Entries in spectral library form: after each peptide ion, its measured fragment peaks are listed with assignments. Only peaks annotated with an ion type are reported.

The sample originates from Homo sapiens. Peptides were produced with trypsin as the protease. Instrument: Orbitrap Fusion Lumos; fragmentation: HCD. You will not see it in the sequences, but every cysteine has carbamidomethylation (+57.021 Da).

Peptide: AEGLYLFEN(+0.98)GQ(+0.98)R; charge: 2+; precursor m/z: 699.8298
```
120.08: 32 "Imm-F"
136.08: 45 "Imm-Y"
173.09: 27 "a2"
175.12: 41 "y1"
201.09: 33 "b2"
258.11: 67 "b3"
334.18: 9 "internal GLY"
343.20: 36 "a4"
361.18: 55 "y3"
371.19: 16 "b4"
476.21: 29 "y4"
506.26: 11 "a5"
534.26: 7 "b5"
605.25: 30 "y5"
752.32: 85 "y6"
865.40: 83 "y7"
1028.47: 100 "y8"
1198.57: 29 "y10"
```
How sure: high, 99%

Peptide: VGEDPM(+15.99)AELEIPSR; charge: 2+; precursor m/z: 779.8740
```
129.10: 3 "a2"
157.10: 11 "b2"
175.12: 10 "y1"
185.09: 2 "internal PS"
187.07: 5 "internal GE"
227.07: 3 "internal ED-H2O"
245.08: 6 "internal ED"
245.10: 18 "internal PM(+15.99)"
258.15: 2 "a3"
262.15: 3 "y2"
268.13: 2 "b3-H2O"
284.09: 2 "internal GED-H2O"
286.14: 8 "b3"
302.10: 14 "internal GED"
316.13: 6 "internal PM(+15.99)A"
341.19: 3 "y3-H2O"
342.18: 6 "y3-NH3"
359.20: 98 "y3"
360.12: 2 "internal DPM(+15.99)"
383.16: 3 "b4-H2O"
401.17: 24 "b4"
431.16: 3 "internal DPM(+15.99)A"
445.18: 9 "internal PM(+15.99)AE"
472.29: 33 "y4"
498.22: 2 "b5"
531.27: 3 "y9++"
547.80: 21 "y10-CH4SO++"
558.26: 4 "internal PM(+15.99)AEL"
570.79: 3 "y10-H2O++"
571.29: 3 "y10-H2O++ iso1"
579.79: 100 "y10++"
581.26: 2 "b6-CH4SO"
601.33: 26 "y5"
605.31: 2 "y11-CH4SO++"
627.25: 2 "b6-H2O"
637.31: 4 "y11++"
645.25: 4 "b6"
652.29: 3 "b7-CH4SO"
687.30: 6 "internal PM(+15.99)AELE"
714.41: 38 "y6"
716.29: 5 "b7"
747.88: 6 "parent-CH4SO++"
825.45: 3 "y7-H2O"
843.46: 30 "y7"
845.33: 6 "b8"
914.49: 44 "y8"
958.42: 3 "b9"
997.53: 8 "y9-CH4SO"
1023.47: 2 "b10-CH4SO"
1061.53: 10 "y9"
1087.46: 6 "b10"
1094.58: 35 "y10-CH4SO"
1158.58: 34 "y10"
1200.55: 3 "b11"
1209.61: 5 "y11-CH4SO"
1273.61: 6 "y11"
1459.68: 2 "y13"
```
How sure: high, 99%

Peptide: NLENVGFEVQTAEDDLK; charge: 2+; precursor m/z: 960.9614
```
120.08: 7 "Imm-F"
129.10: 5 "y1-H2O"
130.09: 3 "y1-NH3"
147.11: 8 "y1"
186.12: 5 "internal NV-CO"
200.14: 56 "a2"
205.10: 3 "internal GF"
211.11: 10 "b2-NH3"
214.12: 8 "internal NV"
215.14: 3 "internal LE-CO"
216.10: 3 "internal EN-CO"
226.08: 6 "internal EN-H2O"
228.13: 54 "b2"
243.13: 6 "internal LE"
244.09: 15 "internal EN"
260.20: 12 "y2"
277.12: 4 "internal FE"
325.15: 6 "internal ENV-H2O"
334.14: 5 "internal GFE"
339.17: 7 "b3-H2O"
340.15: 8 "b3-NH3"
343.16: 5 "internal ENV"
357.18: 45 "b3"
360.10: 3 "internal EDD"
375.22: 7 "y3"
433.21: 5 "internal VGFE"
453.21: 4 "b4-H2O"
454.19: 10 "b4-NH3"
456.25: 3 "internal LENV"
471.22: 29 "b4"
490.25: 15 "y4"
542.29: 6 "a5"
552.28: 4 "b5-H2O"
553.26: 12 "b5-NH3"
570.29: 29 "b5"
601.28: 3 "y5-H2O"
610.28: 6 "b6-NH3"
619.29: 16 "y5"
690.33: 21 "y6"
757.35: 6 "b7-NH3"
774.38: 4 "b7"
791.38: 31 "y7"
886.40: 5 "b8-NH3"
901.43: 8 "y8-H2O"
902.41: 19 "y8-NH3"
919.44: 21 "y8"
1000.49: 3 "y9-H2O"
1018.51: 33 "y9"
1129.54: 7 "y10-H2O"
1147.55: 34 "y10"
1294.62: 21 "y11"
1333.63: 6 "y12-H2O"
1351.64: 100 "y12"
1450.70: 13 "y13"
1547.73: 3 "y14-NH3"
1564.75: 16 "y14"
1693.79: 6 "y15"
```
How sure: high, 99%